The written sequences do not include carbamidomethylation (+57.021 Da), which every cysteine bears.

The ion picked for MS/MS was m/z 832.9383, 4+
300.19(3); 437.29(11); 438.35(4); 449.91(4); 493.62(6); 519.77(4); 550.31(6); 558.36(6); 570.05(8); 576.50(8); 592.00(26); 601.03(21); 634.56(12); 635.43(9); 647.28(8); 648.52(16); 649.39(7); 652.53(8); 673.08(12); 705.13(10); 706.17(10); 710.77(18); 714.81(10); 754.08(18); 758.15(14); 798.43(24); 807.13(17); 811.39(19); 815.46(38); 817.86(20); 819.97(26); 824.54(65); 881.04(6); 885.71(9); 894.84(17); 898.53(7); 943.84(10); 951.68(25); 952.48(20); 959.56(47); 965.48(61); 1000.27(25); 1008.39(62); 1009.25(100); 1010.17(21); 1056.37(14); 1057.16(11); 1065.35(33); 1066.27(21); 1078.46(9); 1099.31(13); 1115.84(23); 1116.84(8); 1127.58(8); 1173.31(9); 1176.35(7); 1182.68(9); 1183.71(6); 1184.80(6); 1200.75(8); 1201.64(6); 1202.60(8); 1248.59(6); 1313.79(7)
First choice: SIVHPSYNSNTLNNDIMLIKLKS(fo)AASLNSR, probability 75%
Labelled peaks:
300.19  b3
437.29  b4
438.35  b4 M+1
449.91  b8(2+)
550.31  b10(2+)
576.50  y5
601.03  b11(2+)
647.28  y6
673.08  y18(3+)
710.77  y19(3+)
714.81  b13(2+) or y13(2+)
811.39  y22(3+)
815.46  y8-H2O
819.97  b15-H2O(2+)
885.71  b16(2+) or y16-H2O(2+)
894.84  y16(2+) or b24(3+)
898.53  b8
951.68  y17(2+)
1008.39  y18(2+)
1065.35  y19(2+)
1115.84  y20(2+)
1182.68  b11-H2O
1183.71  b11-H2O M+1
1200.75  b11
1201.64  b11 M+1
1202.60  y11
1248.59  b22(2+)
1313.79  b12

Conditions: The sample is from Arabidopsis thaliana. Cleaved with trypsin. For these measurements the instrument was LTQ Orbitrap Velos. Fragment masses are of low resolution, good to about 0.5 m/z.